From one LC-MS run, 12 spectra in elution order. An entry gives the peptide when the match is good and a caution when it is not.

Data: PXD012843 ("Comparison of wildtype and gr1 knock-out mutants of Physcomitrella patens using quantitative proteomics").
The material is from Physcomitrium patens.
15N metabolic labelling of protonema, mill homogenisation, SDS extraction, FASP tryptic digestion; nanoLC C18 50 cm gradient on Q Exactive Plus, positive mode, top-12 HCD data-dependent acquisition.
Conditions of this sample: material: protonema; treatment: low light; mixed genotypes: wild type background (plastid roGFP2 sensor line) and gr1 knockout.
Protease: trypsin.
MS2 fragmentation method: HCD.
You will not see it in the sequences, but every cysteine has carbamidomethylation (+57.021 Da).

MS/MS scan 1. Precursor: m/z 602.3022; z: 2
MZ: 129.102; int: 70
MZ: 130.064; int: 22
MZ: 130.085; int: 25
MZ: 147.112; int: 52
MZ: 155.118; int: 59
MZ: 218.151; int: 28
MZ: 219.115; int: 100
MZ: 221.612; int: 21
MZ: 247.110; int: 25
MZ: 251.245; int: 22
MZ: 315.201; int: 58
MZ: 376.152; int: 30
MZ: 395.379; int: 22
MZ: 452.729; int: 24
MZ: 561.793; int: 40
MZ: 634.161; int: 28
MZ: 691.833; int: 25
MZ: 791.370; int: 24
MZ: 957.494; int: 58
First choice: M[Oxidation]VEGNDVKPAK [fairly confident, 90%]
Mods: oxidation on M1
Backbone bonds with an ion: 5 of 10
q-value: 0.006
Precursor neutral mass: 1202.590 Da
Assignments:
147.11 y1+
218.15 y2+
315.20 y3+
957.49 y9+
247.11 b2+
376.15 b3+
129.10 y1-H2O+
130.09 y1-NH3+
219.12 a2+

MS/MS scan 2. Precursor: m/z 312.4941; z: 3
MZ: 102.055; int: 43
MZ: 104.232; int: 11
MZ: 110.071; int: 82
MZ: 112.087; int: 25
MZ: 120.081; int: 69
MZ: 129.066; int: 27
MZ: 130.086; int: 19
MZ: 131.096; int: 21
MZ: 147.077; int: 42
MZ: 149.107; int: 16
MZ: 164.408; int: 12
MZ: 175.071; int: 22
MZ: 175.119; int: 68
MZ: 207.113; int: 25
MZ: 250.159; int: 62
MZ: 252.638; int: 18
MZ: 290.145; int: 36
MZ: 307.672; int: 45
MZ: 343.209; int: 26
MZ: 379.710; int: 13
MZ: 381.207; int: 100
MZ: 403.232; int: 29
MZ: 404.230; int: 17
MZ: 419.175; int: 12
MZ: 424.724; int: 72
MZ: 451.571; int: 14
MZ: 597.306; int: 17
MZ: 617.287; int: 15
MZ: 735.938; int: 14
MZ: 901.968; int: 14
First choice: SSFDRPAR [confident, 99%]
Mods: none
Backbone bonds with an ion: 6 of 7
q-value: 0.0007
Precursor neutral mass: 934.460 Da
Assignments:
175.12 y1+
343.21 y3+
250.16 y4++
307.67 y5++
381.21 y6++
424.72 y7++
175.07 b2+
597.31 y5-NH3+
147.08 a2+
112.09 Imm-R-NH3
120.08 Imm-F

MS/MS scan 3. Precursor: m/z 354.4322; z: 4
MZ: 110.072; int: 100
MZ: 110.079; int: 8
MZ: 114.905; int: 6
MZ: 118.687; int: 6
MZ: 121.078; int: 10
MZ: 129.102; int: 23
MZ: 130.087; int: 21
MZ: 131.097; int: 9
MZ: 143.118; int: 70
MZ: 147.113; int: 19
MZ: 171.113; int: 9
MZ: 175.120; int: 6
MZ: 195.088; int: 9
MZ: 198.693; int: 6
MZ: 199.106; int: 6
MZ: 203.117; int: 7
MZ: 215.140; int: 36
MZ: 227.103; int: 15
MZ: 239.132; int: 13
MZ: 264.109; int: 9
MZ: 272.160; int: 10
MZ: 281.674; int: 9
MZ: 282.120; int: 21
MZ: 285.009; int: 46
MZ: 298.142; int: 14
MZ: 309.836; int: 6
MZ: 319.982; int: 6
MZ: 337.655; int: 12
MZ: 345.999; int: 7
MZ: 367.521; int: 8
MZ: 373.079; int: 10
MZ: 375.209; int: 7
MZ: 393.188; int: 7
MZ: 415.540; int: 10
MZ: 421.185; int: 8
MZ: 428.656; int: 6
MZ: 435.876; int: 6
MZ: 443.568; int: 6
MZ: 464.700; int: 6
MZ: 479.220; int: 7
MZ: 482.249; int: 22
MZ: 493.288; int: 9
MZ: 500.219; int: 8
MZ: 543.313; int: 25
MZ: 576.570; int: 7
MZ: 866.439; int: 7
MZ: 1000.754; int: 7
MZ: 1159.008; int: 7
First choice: AVSGHPDAHPEAVK [fairly confident, 90%]
Mods: none
Backbone bonds with an ion: 6 of 13
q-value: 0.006
Precursor neutral mass: 1413.700 Da
Assignments:
147.11 y1+
543.31 y5+
272.16 y5++
866.44 y8+
482.25 y9++
367.52 y10+++
415.54 y12+++
171.11 b2+
129.10 y1-H2O+
130.09 y1-NH3+
143.12 a2+
195.09 int. GH
199.11 int. PE-CO
227.10 int. PE
264.11 int. SGH-H2O
282.12 int. SGH
298.14 int. PEA
421.19 int. HPDA
110.07 Imm-H

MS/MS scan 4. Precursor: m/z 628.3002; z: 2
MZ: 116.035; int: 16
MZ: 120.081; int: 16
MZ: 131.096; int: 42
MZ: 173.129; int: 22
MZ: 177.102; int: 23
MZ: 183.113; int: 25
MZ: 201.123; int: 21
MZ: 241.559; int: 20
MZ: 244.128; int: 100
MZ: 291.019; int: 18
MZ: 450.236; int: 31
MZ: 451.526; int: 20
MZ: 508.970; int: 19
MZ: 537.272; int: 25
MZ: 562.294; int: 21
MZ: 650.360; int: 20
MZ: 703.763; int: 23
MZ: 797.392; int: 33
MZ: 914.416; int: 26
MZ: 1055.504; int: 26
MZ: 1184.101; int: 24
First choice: VTEEM[Oxidation]LSGM[Oxidation]VK [confident, 99%]
Mods: oxidation on M5 and oxidation on M9
Backbone bonds with an ion: 5 of 10
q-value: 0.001
Precursor neutral mass: 1254.586 Da
Assignments:
450.24 y4+
537.27 y5+
650.36 y6+
797.39 y7+
201.12 b2+
183.11 b2-H2O+
173.13 a2+

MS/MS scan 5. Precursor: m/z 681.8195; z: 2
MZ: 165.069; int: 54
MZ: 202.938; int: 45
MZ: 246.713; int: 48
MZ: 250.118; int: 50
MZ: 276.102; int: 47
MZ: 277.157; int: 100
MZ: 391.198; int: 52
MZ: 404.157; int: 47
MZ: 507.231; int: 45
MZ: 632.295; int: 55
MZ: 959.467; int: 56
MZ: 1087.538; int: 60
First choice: M[Oxidation]QQDVLQAEER [fairly confident, 90%]
Mods: oxidation on M1
Backbone bonds with an ion: 3 of 10
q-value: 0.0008
Precursor neutral mass: 1361.624 Da
Assignments:
632.30 y5+
959.47 y8+
1087.54 y9+
276.10 b2+
404.16 b3+

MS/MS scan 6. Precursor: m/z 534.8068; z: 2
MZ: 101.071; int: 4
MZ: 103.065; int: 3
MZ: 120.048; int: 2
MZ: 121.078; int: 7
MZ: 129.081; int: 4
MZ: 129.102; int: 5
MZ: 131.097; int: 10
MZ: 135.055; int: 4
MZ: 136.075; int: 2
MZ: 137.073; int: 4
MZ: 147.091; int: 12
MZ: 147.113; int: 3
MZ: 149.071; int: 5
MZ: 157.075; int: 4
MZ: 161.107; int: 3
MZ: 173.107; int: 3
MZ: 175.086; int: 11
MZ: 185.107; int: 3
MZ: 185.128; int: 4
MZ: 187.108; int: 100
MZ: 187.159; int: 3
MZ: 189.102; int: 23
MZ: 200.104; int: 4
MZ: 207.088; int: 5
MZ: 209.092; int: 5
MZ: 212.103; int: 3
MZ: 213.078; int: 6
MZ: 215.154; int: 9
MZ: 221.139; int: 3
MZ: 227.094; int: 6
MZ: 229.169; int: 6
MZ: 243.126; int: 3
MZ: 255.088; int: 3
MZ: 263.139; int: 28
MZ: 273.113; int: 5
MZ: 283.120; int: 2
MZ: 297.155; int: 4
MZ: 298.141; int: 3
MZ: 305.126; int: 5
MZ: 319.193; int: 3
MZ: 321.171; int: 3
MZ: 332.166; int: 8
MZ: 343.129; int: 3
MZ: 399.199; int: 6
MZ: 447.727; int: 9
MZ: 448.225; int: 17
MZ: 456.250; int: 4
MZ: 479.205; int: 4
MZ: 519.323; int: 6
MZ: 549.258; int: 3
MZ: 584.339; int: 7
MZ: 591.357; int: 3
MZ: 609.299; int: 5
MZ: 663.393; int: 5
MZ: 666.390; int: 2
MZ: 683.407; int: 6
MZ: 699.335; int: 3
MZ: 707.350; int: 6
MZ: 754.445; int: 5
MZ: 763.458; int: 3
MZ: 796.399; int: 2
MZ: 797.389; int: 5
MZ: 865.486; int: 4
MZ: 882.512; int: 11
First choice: KVENLVAQPA [fairly confident, 90%]
Mods: none
Backbone bonds with an ion: 4 of 9
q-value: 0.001
Precursor neutral mass: 1067.599 Da
Assignments:
187.11 y2+
584.34 b5+
683.41 b6+
754.45 b7+
882.51 b8+
297.16 y3-H2O+
298.14 y3-NH3+
865.49 b8-NH3+
101.07 Imm-Q

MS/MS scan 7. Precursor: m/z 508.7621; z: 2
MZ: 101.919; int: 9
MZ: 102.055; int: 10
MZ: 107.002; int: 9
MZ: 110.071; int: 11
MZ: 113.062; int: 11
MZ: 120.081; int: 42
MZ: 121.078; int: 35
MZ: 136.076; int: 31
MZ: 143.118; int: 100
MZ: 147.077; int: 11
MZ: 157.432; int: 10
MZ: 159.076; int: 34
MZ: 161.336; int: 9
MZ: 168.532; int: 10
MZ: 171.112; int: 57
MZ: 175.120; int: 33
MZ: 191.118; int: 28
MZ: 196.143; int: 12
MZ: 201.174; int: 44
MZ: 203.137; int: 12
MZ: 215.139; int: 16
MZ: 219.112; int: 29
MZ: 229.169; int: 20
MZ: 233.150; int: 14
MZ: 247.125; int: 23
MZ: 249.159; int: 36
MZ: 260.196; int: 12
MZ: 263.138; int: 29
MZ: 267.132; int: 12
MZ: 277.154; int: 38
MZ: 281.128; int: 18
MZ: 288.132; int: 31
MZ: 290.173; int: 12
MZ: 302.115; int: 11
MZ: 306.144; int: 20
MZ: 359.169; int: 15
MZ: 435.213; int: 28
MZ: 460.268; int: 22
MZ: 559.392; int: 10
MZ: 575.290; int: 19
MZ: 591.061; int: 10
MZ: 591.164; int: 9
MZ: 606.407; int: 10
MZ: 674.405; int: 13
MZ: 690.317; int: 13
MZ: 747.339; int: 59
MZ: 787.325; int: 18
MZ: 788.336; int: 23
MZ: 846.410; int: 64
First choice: AVVGDDWVR [confident, 99%]
Mods: none
Backbone bonds with an ion: 6 of 8
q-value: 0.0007
Precursor neutral mass: 1015.510 Da
Assignments:
175.12 y1+
460.27 y3+
575.29 y4+
690.32 y5+
747.34 y6+
846.41 y7+
171.11 b2+
143.12 a2+

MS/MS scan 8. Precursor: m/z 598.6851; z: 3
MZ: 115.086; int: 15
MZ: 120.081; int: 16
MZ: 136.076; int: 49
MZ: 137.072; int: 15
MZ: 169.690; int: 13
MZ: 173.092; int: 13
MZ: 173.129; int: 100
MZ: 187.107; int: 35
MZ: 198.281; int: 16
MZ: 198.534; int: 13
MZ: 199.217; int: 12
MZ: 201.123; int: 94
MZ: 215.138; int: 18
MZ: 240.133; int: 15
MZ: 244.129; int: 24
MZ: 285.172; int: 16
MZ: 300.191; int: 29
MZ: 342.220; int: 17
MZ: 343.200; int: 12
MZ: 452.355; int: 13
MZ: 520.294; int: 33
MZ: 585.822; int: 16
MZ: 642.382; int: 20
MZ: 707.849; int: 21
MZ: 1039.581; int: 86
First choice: SLVVTAALPDGKPIGEVK [tentative, 60%]
Precursor neutral mass: 1793.033 Da
Assignments:
1039.58 y10+
520.29 y10++
201.12 b2+
300.19 b3+
642.38 b7+
173.13 a2+
173.09 int. TA
244.13 int. TAA
343.20 int. VTAA

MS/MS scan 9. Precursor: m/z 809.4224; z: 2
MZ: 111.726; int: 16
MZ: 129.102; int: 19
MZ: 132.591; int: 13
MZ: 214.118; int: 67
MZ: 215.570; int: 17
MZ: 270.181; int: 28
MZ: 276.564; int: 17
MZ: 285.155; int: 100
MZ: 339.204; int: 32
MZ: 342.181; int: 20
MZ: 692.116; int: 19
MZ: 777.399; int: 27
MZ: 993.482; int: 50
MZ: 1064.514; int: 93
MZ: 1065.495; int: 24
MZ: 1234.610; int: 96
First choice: VNAVGIATDFQNAAAR [fairly confident, 90%]
Mods: none
Backbone bonds with an ion: 6 of 15
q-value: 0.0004
Precursor neutral mass: 1616.830 Da
Assignments:
777.40 y7+
993.48 y9+
1064.51 y10+
1234.61 y12+
214.12 b2+
285.16 b3+
270.18 int. VGI

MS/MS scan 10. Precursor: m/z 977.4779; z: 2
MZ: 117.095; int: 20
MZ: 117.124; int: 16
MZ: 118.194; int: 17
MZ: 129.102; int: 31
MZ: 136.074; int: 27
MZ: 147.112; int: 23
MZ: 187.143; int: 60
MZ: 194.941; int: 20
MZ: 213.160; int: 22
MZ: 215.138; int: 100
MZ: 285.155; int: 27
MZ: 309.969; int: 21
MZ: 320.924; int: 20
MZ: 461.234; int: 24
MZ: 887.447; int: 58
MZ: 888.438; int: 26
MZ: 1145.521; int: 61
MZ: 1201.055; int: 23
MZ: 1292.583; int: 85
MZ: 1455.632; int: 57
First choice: TLVNAYFEEPDTIQGEK [fairly confident, 90%]
Mods: none
Backbone bonds with an ion: 6 of 16
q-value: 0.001
Precursor neutral mass: 1952.941 Da
Assignments:
147.11 y1+
461.23 y4+
887.45 y8+
1145.52 y10+
1292.58 y11+
215.14 b2+
129.10 y1-H2O+
187.14 a2+
213.16 int. LV
285.16 int. VNA
136.07 Imm-Y

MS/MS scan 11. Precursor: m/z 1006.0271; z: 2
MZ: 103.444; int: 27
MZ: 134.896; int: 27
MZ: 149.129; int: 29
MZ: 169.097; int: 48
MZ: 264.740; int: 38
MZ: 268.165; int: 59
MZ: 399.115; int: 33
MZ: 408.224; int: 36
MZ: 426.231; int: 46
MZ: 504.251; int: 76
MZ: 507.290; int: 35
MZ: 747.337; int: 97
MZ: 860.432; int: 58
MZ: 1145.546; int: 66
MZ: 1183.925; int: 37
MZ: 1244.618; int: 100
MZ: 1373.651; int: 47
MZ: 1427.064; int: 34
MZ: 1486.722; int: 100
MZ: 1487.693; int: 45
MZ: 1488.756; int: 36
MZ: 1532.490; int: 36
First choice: VGTPAVLEVDAVIGADGANSR [fairly confident, 90%]
Mods: none
Backbone bonds with an ion: 8 of 20
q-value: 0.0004
Precursor neutral mass: 2010.040 Da
Assignments:
504.25 y5+
747.34 y8+
860.43 y9+
1145.55 y12+
1244.62 y13+
1373.65 y14+
1486.72 y15+
426.23 b5+
408.22 b5-H2O+
507.29 b6-H2O+
169.10 int. PA
268.17 int. PAV

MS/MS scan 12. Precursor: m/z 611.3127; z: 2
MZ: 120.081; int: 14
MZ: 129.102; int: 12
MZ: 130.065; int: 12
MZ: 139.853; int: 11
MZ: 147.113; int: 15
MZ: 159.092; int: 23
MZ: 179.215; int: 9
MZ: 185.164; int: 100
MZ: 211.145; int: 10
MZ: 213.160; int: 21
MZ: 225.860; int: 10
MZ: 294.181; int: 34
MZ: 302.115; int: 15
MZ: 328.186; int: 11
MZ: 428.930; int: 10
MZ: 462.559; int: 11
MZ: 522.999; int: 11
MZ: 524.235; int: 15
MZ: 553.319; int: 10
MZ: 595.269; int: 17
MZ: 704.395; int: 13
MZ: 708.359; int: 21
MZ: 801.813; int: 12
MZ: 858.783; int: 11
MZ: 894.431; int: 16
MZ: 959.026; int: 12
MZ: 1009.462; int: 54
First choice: IVDWLADDFK [confident, 99%]
Mods: none
Backbone bonds with an ion: 7 of 9
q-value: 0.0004
Precursor neutral mass: 1220.611 Da
Assignments:
147.11 y1+
294.18 y2+
524.24 y4+
595.27 y5+
708.36 y6+
894.43 y7+
1009.46 y8+
213.16 b2+
328.19 b3+
129.10 y1-H2O+
185.16 a2+
302.12 int. DW
120.08 Imm-F
159.09 Imm-W